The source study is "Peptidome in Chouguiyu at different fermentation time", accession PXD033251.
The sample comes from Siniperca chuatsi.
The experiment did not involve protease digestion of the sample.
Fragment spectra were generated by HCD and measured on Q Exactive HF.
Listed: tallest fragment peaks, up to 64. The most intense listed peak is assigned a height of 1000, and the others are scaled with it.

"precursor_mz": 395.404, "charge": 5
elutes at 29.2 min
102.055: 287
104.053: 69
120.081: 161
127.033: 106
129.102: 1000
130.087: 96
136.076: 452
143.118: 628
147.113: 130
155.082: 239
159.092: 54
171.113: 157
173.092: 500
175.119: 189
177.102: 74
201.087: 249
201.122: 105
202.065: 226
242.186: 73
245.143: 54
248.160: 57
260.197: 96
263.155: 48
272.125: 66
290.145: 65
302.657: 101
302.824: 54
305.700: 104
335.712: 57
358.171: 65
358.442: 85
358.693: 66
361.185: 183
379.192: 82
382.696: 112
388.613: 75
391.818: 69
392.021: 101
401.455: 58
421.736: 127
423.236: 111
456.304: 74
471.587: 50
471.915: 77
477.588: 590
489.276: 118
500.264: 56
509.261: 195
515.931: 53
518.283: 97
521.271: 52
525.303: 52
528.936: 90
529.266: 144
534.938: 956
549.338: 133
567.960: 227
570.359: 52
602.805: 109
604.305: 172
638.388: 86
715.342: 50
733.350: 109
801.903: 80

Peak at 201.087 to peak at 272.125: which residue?
Gap of 71.038 observed, consistent with residue mass 71.037 for alanine (A).

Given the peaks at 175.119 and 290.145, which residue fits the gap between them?
A residue mass of 115.027, that of aspartate (D), matches the observed gap of 115.026.

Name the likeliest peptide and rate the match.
{"AEAVGDWRKNIEDKADR": "99%"}

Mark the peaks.
imm(E) at 102.055 | imm(W) at 159.092 | a2 at 173.092 | y1 at 175.119 | b2 at 201.087 | y4 2+ at 245.143 | b3 at 272.125 | y2 at 290.145 | y5 2+ at 302.657 | y6-H2O 2+ at 358.171 | y3 at 361.185 | y11 3+ at 477.588 | y4 at 489.276 | y12 3+ at 515.931 | y13 3+ at 534.938 | y14 3+ at 567.960 | y5 at 604.305 | y6-H2O at 715.342 | y6 at 733.350 | y13 2+ at 801.903

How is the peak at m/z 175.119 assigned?
The peak at m/z 175.119 is y1: the last residue (R), charge 1+.